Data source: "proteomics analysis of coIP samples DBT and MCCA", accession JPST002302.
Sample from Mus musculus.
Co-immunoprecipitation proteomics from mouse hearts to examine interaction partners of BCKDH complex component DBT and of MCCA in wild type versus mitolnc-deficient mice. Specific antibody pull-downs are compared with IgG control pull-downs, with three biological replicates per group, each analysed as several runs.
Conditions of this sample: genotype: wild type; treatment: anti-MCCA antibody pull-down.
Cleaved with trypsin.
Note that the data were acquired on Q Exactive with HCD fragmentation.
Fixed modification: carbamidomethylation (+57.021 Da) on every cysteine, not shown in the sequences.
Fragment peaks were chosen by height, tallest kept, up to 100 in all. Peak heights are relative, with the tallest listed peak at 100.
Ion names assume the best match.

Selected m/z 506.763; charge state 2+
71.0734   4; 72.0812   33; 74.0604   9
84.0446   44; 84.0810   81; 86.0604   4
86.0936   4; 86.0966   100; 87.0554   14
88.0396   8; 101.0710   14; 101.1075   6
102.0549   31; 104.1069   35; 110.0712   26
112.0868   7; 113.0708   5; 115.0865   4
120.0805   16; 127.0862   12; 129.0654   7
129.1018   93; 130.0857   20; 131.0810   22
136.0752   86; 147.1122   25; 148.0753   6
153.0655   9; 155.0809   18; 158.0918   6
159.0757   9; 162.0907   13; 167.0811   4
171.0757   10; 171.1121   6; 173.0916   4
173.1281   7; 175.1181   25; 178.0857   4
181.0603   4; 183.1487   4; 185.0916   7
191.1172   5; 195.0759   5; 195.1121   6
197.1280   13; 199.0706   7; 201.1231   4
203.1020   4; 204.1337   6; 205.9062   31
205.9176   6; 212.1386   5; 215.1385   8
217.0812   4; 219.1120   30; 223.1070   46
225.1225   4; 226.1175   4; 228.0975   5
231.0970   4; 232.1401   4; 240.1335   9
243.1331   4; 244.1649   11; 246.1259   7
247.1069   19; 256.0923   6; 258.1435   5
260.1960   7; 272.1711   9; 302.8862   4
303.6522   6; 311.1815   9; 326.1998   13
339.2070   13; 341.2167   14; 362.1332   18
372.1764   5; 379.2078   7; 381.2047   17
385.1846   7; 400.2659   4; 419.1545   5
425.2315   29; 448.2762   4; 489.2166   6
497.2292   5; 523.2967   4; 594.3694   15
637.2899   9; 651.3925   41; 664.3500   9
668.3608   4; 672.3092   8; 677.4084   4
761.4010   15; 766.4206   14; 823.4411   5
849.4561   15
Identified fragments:
84.08 → Imm-K-NH3
88.04 → Imm-D
101.11 → Imm-K
112.09 → Imm-R-NH3
129.10 → y1-H2O
130.09 → y1-NH3
136.08 → Imm-Y
147.11 → y1
162.09 → a1
219.11 → a2
244.16 → y2
247.11 → b2
311.18 → int(GPR)
326.20 → y6++
341.22 → y3
362.13 → b3
385.18 → b7++
419.15 → b4
594.37 → y5
651.39 → y6
672.31 → b6
766.42 → y7
823.44 → y8
Call: (+26.02)-YGDGPRPPK (very low, 35%)
Measured neutral mass: 1011.511 Da